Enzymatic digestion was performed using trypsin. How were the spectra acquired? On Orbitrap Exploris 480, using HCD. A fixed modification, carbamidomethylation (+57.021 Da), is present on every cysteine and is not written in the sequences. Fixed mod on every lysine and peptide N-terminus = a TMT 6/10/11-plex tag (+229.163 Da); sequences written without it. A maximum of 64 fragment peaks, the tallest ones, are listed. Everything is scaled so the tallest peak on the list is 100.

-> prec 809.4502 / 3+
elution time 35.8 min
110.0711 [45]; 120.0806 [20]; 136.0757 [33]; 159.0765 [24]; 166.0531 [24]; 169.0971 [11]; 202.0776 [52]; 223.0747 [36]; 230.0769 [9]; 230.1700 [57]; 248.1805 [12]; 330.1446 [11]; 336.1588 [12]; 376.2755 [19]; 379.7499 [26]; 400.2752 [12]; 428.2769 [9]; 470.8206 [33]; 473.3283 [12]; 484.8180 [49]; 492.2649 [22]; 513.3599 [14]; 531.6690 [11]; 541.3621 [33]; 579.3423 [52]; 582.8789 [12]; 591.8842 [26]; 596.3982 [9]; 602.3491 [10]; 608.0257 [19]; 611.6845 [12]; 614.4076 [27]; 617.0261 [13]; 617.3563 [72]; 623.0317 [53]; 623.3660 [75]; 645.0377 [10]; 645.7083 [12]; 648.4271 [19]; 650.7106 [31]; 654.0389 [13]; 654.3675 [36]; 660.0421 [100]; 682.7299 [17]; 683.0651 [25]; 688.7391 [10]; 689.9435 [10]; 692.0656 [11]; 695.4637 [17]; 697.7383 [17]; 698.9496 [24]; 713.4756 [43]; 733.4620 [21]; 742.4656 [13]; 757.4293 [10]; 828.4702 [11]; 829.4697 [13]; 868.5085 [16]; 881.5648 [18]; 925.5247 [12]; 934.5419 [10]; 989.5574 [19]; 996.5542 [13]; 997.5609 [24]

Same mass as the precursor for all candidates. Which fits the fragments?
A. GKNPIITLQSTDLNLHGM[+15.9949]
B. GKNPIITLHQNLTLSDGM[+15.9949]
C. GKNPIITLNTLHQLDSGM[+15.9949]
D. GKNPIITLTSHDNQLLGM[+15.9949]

D, i.e. GKNPIITLTSHDNQLLGM[+15.9949]. Ion types: b and y; matched: 8 for A, 8 for B, 8 for C and 14 for D.

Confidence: firm, 99%
Annotated peaks: cleaved tag 230.1700, b5^2+ 484.8180, imm(H) 110.0711, y2 223.0747, b6^2+ 541.3621, b3^2+ 379.7499, b7^2+ 591.8842, y1 166.0531, y2-CH4SO 159.0765, b9^2+ 698.9496, b10-H2O^2+ 733.4620, b8^2+ 648.4271, b14^2+ 989.5574, b12^2+ 868.5085, b10^2+ 742.4656, b13^2+ 925.5247, y3 336.1588, b7-H2O^2+ 582.8789, b9-H2O^2+ 689.9435, b4^2+ 428.2769